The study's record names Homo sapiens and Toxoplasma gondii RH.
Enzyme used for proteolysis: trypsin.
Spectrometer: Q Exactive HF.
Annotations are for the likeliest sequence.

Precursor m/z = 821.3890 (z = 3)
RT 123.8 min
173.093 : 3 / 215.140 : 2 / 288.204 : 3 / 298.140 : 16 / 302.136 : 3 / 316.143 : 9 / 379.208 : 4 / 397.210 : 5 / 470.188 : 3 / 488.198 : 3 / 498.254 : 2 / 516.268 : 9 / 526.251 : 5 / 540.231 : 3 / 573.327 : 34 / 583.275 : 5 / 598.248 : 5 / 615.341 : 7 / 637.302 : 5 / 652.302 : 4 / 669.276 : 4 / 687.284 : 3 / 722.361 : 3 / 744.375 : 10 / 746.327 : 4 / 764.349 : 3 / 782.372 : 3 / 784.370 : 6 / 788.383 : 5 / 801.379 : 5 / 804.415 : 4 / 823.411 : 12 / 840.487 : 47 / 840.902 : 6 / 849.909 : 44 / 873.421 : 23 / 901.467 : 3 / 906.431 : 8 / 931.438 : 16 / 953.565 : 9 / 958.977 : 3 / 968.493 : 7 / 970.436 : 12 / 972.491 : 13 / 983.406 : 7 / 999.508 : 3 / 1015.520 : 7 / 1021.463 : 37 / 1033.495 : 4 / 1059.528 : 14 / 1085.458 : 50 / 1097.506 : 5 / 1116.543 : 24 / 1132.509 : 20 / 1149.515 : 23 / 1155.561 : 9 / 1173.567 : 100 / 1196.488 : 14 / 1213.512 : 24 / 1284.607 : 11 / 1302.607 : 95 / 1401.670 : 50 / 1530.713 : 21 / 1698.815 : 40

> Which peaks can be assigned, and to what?
379.208 (y_3 +GFR) | 516.268 (y_4 +H) | 615.341 (y_5 +V) | 744.375 (y_6 +E) | 873.421 (y_7 +E) | 972.491 (y_8 +V) | 1059.528 (y_9 +S) | 1116.543 (y_10 +G) | 1173.567 (y_11 +G) | 1302.607 (y_12 +E) | 1401.670 (y_13 +V) | 1530.713 (y_14 +E) | 801.379 (y_15²⁺ +A) | 1698.815 (y_16 +P) | 849.909 (y_16²⁺) | 931.438 (y_17²⁺ +Y) | 173.093 (b_2 +TA) | 302.136 (b_3 +E) | 488.198 (b_5 +AD) | 764.349 (b_7 +LY) | 498.254 (y_4-H2O) | 1155.561 (y_11-H2O) | 1284.607 (y_12-H2O) | 840.902 (y_16-H2O²⁺) | 470.188 (b_5-H2O) | 583.275 (b_6-H2O) | 746.327 (b_7-H2O) | 298.140 (internal PAE) | 397.210 (internal PAEV) | 526.251 (internal PAEVE)

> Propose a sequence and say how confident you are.
TAEADLYPAEVEGGSVEEVHGFR
Confidence: firm, 99%
Apparently also in the isolation window: ELADEELPAVPLSEK [z=2] - 573.327 (y_5) | 687.284 (b_6) | 840.487 (y_8) | 953.565 (y_9)